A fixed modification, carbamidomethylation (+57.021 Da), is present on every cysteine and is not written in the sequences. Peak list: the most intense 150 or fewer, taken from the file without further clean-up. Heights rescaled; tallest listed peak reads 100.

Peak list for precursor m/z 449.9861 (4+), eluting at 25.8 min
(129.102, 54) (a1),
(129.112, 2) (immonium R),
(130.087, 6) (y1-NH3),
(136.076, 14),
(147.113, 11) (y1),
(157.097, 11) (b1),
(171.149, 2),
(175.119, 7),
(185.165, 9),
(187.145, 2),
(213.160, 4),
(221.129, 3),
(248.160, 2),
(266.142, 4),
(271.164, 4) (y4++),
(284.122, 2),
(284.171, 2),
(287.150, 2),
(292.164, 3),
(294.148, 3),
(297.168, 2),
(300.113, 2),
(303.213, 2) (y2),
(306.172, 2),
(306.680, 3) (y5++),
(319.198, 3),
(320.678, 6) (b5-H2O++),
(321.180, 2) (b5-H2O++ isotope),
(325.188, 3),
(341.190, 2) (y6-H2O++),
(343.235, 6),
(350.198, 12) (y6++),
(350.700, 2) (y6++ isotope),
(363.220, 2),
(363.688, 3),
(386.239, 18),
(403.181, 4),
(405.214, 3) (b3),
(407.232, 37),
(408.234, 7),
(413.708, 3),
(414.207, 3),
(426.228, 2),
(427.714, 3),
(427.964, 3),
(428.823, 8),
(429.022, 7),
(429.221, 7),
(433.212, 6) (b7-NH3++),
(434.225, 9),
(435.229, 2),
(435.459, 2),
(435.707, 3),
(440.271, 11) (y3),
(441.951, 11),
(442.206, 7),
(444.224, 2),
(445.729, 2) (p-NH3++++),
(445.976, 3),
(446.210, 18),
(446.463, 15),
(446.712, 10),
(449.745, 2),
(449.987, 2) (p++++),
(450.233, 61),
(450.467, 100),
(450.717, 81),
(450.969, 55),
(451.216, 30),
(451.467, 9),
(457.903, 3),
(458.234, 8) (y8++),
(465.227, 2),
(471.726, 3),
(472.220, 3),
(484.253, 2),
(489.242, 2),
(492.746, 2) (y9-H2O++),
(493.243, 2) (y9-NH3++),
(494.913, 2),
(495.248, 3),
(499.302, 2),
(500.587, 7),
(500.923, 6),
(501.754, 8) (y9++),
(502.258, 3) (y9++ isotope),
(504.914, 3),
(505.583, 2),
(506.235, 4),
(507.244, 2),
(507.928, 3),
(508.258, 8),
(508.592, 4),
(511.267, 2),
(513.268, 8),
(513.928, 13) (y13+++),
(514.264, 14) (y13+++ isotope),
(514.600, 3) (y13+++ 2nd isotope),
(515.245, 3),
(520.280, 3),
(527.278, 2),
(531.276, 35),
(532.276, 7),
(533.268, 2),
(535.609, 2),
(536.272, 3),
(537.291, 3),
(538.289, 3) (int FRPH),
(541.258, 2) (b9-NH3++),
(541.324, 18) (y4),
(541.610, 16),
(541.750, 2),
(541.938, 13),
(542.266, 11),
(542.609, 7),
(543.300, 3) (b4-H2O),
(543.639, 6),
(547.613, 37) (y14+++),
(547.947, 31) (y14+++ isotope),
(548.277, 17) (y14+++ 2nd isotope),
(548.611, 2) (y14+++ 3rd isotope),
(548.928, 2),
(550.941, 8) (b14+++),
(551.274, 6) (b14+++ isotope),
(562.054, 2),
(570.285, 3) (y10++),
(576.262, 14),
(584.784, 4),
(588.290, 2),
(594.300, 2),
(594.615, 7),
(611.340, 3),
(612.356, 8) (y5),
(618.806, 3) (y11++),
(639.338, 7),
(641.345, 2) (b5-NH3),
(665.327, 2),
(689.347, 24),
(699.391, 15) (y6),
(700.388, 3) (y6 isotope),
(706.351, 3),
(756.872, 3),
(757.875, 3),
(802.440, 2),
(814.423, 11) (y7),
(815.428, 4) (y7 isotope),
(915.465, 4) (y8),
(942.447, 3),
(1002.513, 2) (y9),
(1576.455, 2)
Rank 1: [Carbamyl]-LTFRPHSTDSATHRK
ID confidence: secure
Modifications: carbamylation on the N-terminus | Elemental formula: C76H121N27O24 | Protein: RNA polymerase-associated protein LEO1 (LEO1, Q8WVC0) | Position in protein: 489-503 | Residues the ladder does not order: none

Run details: The sample analysed here came from Homo sapiens. Sample details: strain: U2OS; treatment: untreated; time: 0 h; extract: His10-SUMO-2 conjugate purification (denaturing). enzyme=trypsin. The fragments were produced by HCD.